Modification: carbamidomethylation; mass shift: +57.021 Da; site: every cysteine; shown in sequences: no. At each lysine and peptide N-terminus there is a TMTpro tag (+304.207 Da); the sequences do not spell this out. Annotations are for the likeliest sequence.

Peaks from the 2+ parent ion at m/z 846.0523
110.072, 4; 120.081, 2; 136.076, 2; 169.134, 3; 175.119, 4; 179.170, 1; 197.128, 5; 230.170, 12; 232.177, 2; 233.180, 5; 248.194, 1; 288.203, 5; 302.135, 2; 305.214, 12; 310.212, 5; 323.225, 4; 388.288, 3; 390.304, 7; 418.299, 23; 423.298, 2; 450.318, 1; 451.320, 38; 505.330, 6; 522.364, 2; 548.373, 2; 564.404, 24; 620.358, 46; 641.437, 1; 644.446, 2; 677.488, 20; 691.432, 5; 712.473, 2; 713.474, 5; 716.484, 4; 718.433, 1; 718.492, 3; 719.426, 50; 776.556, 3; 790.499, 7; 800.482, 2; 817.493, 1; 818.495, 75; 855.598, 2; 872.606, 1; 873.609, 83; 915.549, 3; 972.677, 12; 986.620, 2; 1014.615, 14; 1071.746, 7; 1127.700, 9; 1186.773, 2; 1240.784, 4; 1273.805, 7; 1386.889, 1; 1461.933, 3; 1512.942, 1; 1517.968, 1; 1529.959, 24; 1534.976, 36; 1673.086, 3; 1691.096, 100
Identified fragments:
  451.32 y1 +K
  564.40 y2 +L
  677.49 y3 +I
  776.56 y4 +V
  873.61 y5 +P
  972.68 y6 +V
  1071.75 y7 +V
  1186.77 y8 +D
  1273.81 y9 +S
  418.30 b1 +L
  505.33 b2 +S
  620.36 b3 +D
  719.43 b4 +V
  818.50 b5 +V
  915.55 b6 +P
  1014.62 b7 +V
  1127.70 b8 +I
  1240.78 b9 +L
  800.48 b5-H2O
  390.30 a1
  691.43 a4
  790.50 a5
  986.62 a7
  1691.10 p
  169.13 internal VP-CO
  197.13 internal VP
  302.14 internal SDV
  310.21 internal PVI
  423.30 internal PVIL
  305.21 cleaved tag
Peptide candidates:
1. LSDVVPVILK 0.99
PTMs: only the fixed ones
Molecular formula: C67[13C]14H141N13[15N]4O20
Error: +0.6 ppm
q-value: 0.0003
Organism: Python bivittatus
Measured neutral mass: 1690.090 Da

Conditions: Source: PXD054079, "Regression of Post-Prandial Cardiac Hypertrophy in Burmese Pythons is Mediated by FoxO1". The sample was sourced from Python bivittatus. Conditions of this sample: material: heart ventricle tissue; mixed: pooled feeding timepoints (TMT multiplex). Digested with trypsin. The mass spectrometer used for acquisition was Q Exactive HF-X. Peaks come from MaxQuant's processed lists, in which most multiply charged fragments are given as 1+.